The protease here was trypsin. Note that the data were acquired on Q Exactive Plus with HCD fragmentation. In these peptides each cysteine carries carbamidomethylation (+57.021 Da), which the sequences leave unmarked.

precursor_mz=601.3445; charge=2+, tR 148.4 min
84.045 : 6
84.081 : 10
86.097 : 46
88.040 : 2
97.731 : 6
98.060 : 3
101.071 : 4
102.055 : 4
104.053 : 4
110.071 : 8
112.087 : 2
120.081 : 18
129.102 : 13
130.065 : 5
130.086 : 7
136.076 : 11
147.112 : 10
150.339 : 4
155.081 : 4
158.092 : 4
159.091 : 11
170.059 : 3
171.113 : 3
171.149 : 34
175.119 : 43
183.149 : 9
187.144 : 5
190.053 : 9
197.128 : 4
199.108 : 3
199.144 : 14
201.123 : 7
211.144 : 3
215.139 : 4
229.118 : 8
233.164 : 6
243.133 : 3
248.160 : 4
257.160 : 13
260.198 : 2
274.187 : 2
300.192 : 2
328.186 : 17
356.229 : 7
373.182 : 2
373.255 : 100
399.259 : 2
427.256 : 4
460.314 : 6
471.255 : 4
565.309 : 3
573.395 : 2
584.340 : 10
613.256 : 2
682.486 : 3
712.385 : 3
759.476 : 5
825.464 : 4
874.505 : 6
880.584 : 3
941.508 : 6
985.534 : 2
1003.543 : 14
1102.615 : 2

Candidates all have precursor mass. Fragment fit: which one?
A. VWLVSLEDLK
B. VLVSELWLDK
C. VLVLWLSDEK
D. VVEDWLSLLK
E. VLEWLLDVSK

Chosen: D (VVEDWLSLLK). b and y ions with a match: 3 for A, 3 for B, 2 for C, 10 for D and 2 for E.

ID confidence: very strong
Peak identities: 84.045 imm(E-H2O), 84.081 imm(K-NH3), 86.097 imm(L/I), 88.040 imm(D), 102.055 imm(E), 129.102 y1-H2O, 130.086 y1-NH3, 147.112 y1, 159.091 imm(W), 171.149 a2, 199.144 b2, 260.198 y2, 300.192 a3, 328.186 b3, 460.314 y4, 573.395 y5, 759.476 y6, 874.505 y7, 985.534 y8-H2O, 1003.543 y8, 1102.615 y9